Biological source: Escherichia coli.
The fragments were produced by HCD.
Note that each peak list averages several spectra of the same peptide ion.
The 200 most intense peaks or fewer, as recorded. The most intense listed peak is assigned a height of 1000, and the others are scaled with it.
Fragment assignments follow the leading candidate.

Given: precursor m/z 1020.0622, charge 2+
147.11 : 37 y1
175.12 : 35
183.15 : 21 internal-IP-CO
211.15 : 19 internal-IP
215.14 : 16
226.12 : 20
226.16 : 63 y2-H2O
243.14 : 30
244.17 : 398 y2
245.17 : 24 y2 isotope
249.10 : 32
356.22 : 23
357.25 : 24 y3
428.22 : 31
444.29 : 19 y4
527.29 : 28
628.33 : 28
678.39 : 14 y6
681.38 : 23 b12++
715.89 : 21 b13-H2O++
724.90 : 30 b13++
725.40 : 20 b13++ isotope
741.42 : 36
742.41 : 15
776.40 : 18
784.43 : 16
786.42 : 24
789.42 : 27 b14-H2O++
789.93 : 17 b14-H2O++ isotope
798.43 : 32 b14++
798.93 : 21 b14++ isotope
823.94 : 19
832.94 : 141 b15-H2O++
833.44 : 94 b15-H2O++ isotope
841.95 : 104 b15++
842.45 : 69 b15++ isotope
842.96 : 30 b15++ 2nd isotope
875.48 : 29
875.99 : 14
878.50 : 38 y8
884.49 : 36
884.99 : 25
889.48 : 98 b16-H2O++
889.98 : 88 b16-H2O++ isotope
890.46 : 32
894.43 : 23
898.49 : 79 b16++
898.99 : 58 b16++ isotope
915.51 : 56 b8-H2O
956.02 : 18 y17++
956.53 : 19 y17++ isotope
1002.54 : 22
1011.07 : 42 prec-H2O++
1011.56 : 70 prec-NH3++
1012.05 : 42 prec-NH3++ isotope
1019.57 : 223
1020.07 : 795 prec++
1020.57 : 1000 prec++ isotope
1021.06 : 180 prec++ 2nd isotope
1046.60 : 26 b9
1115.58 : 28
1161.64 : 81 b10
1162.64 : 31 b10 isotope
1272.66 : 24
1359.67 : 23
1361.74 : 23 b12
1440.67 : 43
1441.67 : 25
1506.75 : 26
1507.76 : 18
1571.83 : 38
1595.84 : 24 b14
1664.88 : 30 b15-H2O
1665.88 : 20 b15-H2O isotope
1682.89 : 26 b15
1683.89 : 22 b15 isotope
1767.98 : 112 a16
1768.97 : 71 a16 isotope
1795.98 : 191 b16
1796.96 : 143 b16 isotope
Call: KSYGDRLLIDSLSFSIPK [0.99]
Modifications: none | Formula: C93H151N23O28 | Calculated monoisotopic mass: 2038.1099 Da | Intensity explained: 82% | Bonds covered: 9 of 17 | Order not fixed by the main ion series: S2-I9, S11-L12